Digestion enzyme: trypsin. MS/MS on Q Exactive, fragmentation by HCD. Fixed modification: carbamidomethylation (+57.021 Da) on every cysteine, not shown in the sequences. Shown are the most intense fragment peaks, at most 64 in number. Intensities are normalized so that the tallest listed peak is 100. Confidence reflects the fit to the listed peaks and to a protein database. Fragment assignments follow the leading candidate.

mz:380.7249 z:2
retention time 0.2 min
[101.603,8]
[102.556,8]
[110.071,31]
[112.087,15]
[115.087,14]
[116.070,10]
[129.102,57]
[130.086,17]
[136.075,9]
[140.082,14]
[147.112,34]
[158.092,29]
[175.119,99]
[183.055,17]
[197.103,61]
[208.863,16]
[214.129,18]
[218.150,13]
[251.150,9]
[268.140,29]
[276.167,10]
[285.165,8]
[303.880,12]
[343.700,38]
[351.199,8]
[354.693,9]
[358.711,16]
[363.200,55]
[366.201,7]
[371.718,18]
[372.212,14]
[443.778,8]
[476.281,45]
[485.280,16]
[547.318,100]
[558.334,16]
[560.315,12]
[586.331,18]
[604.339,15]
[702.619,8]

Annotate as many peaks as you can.
112.087 (immonium R-NH3), 158.092 (y_1-NH3), 175.119 (y_1), 197.103 (b_2-NH3), 214.129 (b_2), 268.140 (b_3-NH3), 276.167 (y_2), 285.165 (b_3), 343.700 (y_6-NH3²⁺), 363.200 (y_3), 371.718 (precursor-H2O²⁺), 372.212 (precursor-NH3²⁺), 476.281 (y_4), 485.280 (b_5), 547.318 (y_5), 558.334 (a_6), 586.331 (b_6)

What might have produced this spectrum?
GRALSTR
Reliability: confident, 99%

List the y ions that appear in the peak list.
y1, y2, y3, y4 and y5.

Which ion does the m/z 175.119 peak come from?
The ion y_1 gives the peak at m/z 175.119; it corresponds to the last residue (R), charge 1+.